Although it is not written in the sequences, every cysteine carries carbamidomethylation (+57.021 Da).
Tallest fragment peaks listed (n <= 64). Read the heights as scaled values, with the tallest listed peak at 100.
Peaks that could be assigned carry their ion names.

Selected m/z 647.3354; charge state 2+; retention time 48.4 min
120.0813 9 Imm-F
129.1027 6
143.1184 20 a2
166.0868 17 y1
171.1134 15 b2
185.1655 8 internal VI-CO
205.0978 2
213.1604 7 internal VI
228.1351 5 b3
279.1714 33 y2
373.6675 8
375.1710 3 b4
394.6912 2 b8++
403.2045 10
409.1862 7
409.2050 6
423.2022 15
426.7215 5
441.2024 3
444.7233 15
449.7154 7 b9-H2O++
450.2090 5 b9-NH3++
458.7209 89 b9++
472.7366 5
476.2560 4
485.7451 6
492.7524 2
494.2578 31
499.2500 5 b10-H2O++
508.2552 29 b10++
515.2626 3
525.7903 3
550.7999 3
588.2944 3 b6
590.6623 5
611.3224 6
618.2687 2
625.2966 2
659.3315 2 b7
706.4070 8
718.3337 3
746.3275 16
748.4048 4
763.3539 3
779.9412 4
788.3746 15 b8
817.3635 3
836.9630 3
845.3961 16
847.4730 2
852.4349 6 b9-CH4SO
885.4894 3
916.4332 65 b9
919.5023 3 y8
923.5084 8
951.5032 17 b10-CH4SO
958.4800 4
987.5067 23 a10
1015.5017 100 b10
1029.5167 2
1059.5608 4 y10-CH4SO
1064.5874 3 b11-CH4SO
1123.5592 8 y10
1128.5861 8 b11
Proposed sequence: AVGM[+15.9949]GRAEQVIF
Chance of being right: 99%
Calculated monoisotopic mass: 1292.6547 Da | Mass error: +1.2 ppm | Backbone bonds with an ion: 9 of 11 | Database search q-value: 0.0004 | Protein match: Nectin-2 (NECTIN2, Q92692) | Residues: 334-345

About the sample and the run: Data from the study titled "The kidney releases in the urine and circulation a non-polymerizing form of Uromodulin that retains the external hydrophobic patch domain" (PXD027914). The origin of the sample is Homo sapiens. The sample: method: Orbitrap Fusion Lumos, chymotrypsin digest, EThcD. The protein sample was treated with chymotrypsin for digestion. Fragmentation: HCD.